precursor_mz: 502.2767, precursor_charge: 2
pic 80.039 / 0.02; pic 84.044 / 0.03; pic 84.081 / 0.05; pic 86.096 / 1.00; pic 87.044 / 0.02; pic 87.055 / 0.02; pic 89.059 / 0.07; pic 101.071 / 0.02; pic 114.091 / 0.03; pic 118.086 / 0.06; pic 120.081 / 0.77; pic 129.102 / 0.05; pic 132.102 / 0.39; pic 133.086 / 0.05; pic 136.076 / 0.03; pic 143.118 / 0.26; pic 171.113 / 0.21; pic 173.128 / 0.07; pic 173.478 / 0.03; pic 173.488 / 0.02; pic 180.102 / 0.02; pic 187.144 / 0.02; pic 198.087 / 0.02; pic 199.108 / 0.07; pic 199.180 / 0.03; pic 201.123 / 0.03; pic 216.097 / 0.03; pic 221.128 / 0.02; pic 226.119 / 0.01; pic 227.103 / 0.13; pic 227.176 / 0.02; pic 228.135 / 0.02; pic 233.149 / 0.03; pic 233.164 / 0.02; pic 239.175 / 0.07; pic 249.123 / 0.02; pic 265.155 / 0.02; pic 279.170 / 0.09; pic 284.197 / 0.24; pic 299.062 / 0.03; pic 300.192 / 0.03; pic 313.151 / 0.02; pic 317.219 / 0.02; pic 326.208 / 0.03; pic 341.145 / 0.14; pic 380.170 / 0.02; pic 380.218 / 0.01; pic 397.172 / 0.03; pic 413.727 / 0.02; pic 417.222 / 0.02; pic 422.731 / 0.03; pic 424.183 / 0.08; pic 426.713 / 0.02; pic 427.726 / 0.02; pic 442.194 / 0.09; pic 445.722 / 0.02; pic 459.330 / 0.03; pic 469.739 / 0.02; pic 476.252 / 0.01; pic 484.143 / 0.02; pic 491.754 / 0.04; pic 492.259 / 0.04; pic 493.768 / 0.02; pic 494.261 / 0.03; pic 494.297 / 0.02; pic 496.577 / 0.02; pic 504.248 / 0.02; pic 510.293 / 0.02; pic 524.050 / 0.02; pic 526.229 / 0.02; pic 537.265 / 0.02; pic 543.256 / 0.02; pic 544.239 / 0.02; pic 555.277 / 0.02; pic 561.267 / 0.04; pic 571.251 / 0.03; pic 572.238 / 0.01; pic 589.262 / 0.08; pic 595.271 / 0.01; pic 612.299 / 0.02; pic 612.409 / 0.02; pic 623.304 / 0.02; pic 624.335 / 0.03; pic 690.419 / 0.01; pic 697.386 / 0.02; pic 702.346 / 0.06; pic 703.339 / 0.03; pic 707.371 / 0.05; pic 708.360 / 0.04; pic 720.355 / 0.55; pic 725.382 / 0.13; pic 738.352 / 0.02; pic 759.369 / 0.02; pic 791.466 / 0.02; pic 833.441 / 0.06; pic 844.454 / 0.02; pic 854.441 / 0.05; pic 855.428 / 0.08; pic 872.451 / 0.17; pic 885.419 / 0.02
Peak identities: [(84.044, "Imm-E-H2O"), (86.096, "Imm-L/I"), (87.055, "Imm-N"), (114.091, "y1-H2O"), (120.081, "Imm-F"), (132.102, "y1"), (143.118, "a2"), (171.113, "b2"), (198.087, "internal NT-H2O"), (199.108, "internal PE-CO"), (199.180, "internal LL-CO"), (216.097, "internal NT"), (221.128, "internal TF-CO"), (227.103, "internal PE"), (227.176, "internal LL"), (249.123, "internal TF"), (279.170, "y2"), (284.197, "b3"), (341.145, "internal PEN"), (380.218, "y3"), (442.194, "internal PENT"), (476.252, "y4-H2O"), (493.768, "parent-NH3++"), (494.261, "y4"), (510.293, "b5"), (589.262, "internal PENTF"), (623.304, "y5"), (624.335, "b6"), (697.386, "a7"), (702.346, "y6-H2O"), (707.371, "b7-H2O"), (708.360, "b7-NH3"), (720.355, "y6"), (725.382, "b7"), (833.441, "y7"), (844.454, "a8"), (854.441, "b8-H2O"), (855.428, "b8-NH3"), (872.451, "b8")]
Top candidate: GLLPENTFI - very strong
PTMs: none
Formula: C47H74N10O14
Precursor error: +0.2 ppm
Bonds covered: 7 of 8
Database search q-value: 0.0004
Species: Homo sapiens
Observed mass: 1002.539 Da
Order not shown by the fragments: G1-L2

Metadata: Source organism: Homo sapiens. Conditions of this sample: run type: fraction series; strain: SK-N-MC expressing HLA-A*02:01; material: cells; health: Ewing sarcoma; treatment: interferon gamma; dose: 100 IU/mL; time: 24 h; extract: HLA class I peptides (bb7.2 immunoprecipitation); fraction: 10. A protease was not used on the sample before the peptides were measured. Spectra from Orbitrap Fusion, fragmentation method HCD.